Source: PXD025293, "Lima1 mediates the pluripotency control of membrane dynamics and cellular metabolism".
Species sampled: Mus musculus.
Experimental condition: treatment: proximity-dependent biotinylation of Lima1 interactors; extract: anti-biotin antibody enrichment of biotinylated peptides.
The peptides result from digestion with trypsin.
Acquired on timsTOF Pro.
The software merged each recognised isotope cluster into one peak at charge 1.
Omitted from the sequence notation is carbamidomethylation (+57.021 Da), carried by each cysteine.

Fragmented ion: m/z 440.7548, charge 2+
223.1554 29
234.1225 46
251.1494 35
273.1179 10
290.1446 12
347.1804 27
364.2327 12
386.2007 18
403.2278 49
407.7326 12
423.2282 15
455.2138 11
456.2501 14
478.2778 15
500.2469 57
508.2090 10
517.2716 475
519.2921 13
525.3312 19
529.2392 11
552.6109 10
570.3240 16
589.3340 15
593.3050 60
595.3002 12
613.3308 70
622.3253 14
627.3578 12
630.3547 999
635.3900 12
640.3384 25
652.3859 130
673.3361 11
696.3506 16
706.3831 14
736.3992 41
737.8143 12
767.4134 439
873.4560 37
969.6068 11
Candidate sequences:
1. IHLNLDR | almost certain
Intensity explained: 79% | Bond coverage: 6 of 6 | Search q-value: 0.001 | Observed mass: 879.495 Da | Peptide ends: one end was not made by the enzyme | Residues whose order the peaks leave open: none
Labelled peaks:
y2: 290.1446
y3: 403.2278
y4: 517.2716
y5: 630.3547
y6: 767.4134
b2: 251.1494
b3: 364.2327
b4: 478.2778
b6: 706.3831
y2-NH3: 273.1179
y3-NH3: 386.2007
y4-NH3: 500.2469
y5-NH3: 613.3308
a2: 223.1554